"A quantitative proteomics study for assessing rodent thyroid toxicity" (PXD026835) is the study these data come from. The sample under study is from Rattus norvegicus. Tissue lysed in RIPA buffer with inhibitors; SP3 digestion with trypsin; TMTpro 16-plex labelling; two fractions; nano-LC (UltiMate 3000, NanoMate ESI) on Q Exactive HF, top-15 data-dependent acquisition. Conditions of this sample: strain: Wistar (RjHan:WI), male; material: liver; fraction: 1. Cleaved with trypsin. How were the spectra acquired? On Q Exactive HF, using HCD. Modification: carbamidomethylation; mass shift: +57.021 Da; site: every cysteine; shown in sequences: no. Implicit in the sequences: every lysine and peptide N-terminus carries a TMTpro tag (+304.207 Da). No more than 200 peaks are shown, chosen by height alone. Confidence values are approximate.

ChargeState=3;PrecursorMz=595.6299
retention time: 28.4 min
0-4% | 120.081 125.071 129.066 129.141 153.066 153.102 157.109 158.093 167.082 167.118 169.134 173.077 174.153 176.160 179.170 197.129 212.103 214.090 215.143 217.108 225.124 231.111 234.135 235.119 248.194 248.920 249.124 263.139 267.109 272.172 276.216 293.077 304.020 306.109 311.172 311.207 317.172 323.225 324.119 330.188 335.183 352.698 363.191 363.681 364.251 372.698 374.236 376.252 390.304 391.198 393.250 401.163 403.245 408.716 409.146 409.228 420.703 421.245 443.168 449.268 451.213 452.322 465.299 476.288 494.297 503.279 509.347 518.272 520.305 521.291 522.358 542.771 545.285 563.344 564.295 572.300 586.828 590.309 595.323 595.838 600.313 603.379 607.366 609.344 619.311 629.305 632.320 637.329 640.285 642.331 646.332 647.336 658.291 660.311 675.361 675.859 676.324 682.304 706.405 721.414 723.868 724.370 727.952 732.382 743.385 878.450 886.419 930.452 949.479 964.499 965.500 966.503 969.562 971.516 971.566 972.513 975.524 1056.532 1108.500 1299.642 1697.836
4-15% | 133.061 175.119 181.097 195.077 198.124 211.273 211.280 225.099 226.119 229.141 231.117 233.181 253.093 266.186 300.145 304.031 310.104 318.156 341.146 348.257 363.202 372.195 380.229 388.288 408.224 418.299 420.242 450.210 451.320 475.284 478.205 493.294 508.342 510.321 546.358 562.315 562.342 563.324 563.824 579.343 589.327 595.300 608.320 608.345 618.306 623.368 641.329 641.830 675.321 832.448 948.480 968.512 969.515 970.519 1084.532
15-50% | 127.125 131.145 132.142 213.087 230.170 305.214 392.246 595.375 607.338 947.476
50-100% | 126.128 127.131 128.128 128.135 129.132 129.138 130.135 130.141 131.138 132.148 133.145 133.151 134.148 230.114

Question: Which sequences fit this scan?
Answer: STNPQDHPM[Oxidation]INPN, probability 90%

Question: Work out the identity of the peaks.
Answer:
| m/z | ion |
|---|---|
| 126.128 | reporter ion |
| 127.125 | reporter ion |
| 127.131 | reporter ion |
| 128.128 | reporter ion |
| 128.135 | reporter ion |
| 129.132 | reporter ion |
| 129.138 | reporter ion |
| 129.141 | reporter ion |
| 130.135 | reporter ion |
| 130.141 | reporter ion |
| 131.138 | reporter ion |
| 131.145 | reporter ion |
| 132.142 | reporter ion |
| 132.148 | reporter ion |
| 133.145 | reporter ion |
| 133.151 | reporter ion |
| 134.148 | reporter ion |
| 212.103 | y2-H2O+ |
| 213.087 | y2-NH3+ |
| 214.090 | y2-NH3+ M+1 |
| 230.114 | y2+ |
| 231.117 | y2+ M+1 |
| 305.214 | whole tag |
| 341.146 | internal PQD |
| 364.251 | a1+ |
| 392.246 | b1+ |
| 393.250 | b1+ M+1 |
| 465.299 | a2+ |
| 475.284 | b2-H2O+ |
| 476.288 | b2-H2O+ M+1 |
| 478.205 | internal PQDH |
| 493.294 | b2+ |
| 494.297 | b2+ M+1 |
| 542.771 | b7++ |
| 579.343 | a3+ |
| 589.327 | b3-H2O+ |
| 590.309 | b3-NH3+ |
| 607.338 | b3+ |
| 608.345 | b3+ M+1 |
| 609.344 | b3+ M+2 |
| 637.329 | y6-CH4SO+ |
| 832.448 | b5+ |
| 930.452 | b6-NH3+ |
| 947.476 | b6+ |
| 948.480 | b6+ M+1 |
| 949.479 | b6+ M+2 |
| 1056.532 | a7+ |
| 1084.532 | b7+ |

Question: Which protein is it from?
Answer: Choline dehydrogenase, mitochondrial (Chdh, Q6UPE0), residues 444 to 456; it is shared, with other genes numbering 1.

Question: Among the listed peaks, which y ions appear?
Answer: y2.

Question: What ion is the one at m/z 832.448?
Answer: Assignment for m/z 832.448: b5+, i.e. the first 5 residues (STNPQ), charge 1+.